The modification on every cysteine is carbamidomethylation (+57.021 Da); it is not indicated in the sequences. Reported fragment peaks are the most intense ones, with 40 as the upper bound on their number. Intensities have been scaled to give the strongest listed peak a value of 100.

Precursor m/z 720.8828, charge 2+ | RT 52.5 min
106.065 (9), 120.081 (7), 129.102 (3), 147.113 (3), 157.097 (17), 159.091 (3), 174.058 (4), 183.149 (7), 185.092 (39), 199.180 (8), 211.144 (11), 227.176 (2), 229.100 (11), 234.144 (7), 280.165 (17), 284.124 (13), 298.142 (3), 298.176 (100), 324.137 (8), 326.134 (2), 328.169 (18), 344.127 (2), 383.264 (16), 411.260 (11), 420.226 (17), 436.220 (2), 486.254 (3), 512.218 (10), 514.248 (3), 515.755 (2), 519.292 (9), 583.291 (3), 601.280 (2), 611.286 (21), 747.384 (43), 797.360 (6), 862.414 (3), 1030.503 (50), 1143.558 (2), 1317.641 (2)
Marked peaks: 147.11: y1, 234.14: y2, 420.23: y3, 519.29: y4, 747.38: y6, 862.41: y7, 1030.50: y9, 515.76: y9++, 185.09: b2, 298.18: b3, 411.26: b4, 129.10: y1-H2O, 280.17: b3-H2O, 157.10: a2, 383.26: a4, 183.15: int PL-CO, 199.18: int LI-CO, 211.14: int PL, 227.18: int LI, 229.10: int PM, 284.12: int PAD, 328.17: int PMV, 344.13: int DPM, 512.22: int PADPM, 514.25: int PMVW, 601.28: int PMVWS, 611.29: int PADPMV, 159.09: imm(W)
Leading candidate: SPLIPADPMVWSK, probability 99%
Modified residues: none | Monoisotopic mass: 1439.7483 Da | Precursor error: +1.9 ppm | Share of listed intensity explained: 89% | Bond coverage: 9 of 12 | Measured neutral mass: 1439.751 Da

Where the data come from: Enzyme used for proteolysis: trypsin. Data acquired on Q Exactive.